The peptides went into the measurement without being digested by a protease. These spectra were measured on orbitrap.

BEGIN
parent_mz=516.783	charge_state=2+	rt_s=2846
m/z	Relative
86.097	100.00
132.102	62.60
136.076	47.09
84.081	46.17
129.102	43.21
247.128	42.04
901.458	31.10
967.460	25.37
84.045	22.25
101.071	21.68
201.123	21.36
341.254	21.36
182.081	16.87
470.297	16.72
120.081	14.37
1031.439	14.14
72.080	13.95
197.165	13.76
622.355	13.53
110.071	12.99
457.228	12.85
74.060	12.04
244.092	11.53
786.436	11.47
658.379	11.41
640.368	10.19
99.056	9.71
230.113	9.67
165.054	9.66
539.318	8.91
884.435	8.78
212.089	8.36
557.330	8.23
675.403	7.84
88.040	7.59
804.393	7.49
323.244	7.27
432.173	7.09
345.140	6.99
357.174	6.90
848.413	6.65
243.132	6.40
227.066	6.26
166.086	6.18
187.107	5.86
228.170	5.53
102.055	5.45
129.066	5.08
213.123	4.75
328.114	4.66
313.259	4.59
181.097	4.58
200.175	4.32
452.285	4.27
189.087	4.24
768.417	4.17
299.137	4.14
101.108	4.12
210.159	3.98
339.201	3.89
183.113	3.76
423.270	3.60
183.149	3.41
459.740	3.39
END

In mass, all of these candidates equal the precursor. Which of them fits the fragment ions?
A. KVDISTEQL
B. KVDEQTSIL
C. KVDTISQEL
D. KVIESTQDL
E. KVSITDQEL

D

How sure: confident
Fragment annotation: 132.102 [y1+], 247.128 [y2+], 228.170 [b2+], 341.254 [b3+], 470.297 [b4+], 557.330 [b5+], 658.379 [b6+], 786.436 [b7+], 901.458 [b8+], 357.174 [y3-H2O+], 210.159 [b2-H2O+], 323.244 [b3-H2O+], 452.285 [b4-H2O+], 539.318 [b5-H2O+], 640.368 [b6-H2O+], 768.417 [b7-H2O+], 884.435 [b8-NH3+], 101.108 [a1+], 200.175 [a2+], 313.259 [a3+], 189.087 [int(ST)], 230.113 [int(TQ)], 243.132 [int(IE)], 244.092 [int(QD)], 345.140 [int(TQD)], 432.173 [int(STQD)], 72.080 [imm. V], 74.060 [imm. T], 84.045 [imm. E-H2O], 84.081 [imm. K-NH3], 86.097 [imm. L/I], 88.040 [imm. D], 101.071 [imm. Q], 102.055 [imm. E]